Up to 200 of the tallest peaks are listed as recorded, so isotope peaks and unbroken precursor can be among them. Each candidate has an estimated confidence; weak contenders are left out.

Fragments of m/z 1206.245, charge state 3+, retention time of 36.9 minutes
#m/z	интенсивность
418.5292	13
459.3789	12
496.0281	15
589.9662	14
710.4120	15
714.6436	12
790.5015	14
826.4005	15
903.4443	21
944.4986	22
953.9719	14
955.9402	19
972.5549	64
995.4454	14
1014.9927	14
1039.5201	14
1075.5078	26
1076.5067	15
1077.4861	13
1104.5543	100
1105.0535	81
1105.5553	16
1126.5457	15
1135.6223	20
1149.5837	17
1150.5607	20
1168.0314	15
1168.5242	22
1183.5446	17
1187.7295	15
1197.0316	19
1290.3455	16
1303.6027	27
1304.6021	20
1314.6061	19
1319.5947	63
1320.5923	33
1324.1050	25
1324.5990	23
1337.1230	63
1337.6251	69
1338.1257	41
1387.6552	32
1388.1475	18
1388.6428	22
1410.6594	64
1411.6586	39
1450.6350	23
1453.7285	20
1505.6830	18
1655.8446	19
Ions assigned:
1075.5078 → y10
1319.5947 → y12 +PM[+15.9949]
1450.6350 → y13 +M
1168.0314 → y22++
1337.1230 → y25++ +PQI
1387.6552 → y26++ +T
944.4986 → b8
1149.5837 → b21++
1039.5201 → b19-H2O++
1076.5067 → y10 isotope
1168.5242 → y22++ isotope
1320.5923 → y12 isotope
1337.6251 → y25++ isotope
1338.1257 → y25++ 2nd isotope
1388.1475 → y26++ isotope
1388.6428 → y26++ 2nd isotope
Peptide call: EKETEIITPQISQMPVEAAAMPM[+15.9949]PQAQSTDSNK
Probability: 0.55
Not ruled out: anything else (confidence 0.45)
Measured neutral mass: 3615.713 Da

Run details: Species: Staphylococcus aureus. Experimental condition: strain: USA300 JE2; material: cells; medium: tryptic soy agar with 100 mM MgCl2; time: 24 h growth; extract: streptavidin enrichment of probe-labelled proteins. Protease used: trypsin. Instrument and fragmentation method: LTQ Orbitrap, CID.